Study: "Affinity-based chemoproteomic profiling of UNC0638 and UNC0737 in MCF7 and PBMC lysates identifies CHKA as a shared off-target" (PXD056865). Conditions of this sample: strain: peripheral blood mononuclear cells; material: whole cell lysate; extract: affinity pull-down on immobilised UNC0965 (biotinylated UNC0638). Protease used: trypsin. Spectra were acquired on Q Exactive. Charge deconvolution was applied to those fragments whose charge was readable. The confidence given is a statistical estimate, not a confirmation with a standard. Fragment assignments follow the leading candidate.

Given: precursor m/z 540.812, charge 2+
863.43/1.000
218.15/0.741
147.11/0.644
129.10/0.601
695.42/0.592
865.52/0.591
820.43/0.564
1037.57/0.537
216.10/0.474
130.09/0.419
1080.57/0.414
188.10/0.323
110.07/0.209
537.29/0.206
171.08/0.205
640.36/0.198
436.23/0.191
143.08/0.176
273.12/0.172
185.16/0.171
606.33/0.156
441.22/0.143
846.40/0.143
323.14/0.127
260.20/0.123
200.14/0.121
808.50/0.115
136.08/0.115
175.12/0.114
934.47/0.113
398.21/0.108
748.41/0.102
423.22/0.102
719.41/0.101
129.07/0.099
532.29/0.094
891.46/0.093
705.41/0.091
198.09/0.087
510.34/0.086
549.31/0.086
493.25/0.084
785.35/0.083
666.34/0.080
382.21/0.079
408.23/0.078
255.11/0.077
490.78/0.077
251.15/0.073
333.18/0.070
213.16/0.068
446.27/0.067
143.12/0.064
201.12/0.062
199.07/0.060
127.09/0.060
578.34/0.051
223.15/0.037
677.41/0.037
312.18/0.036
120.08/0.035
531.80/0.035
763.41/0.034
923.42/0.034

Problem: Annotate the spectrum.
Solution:
110.07	H immonium
129.10	y1-18
130.09	y1-17
147.11	y1
188.10	a2
198.09	b2-18
199.07	b2-17
216.10	b2
255.11	b3-18
260.20	y2
273.12	b3
323.14	internal GQH
436.23	internal IGQH
510.34	y4
531.80	parent-18(2+)
695.42	y6
808.50	y7
865.52	y8

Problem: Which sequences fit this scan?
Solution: NTGIGQHILK
Match probability: 99%
Also possible: none close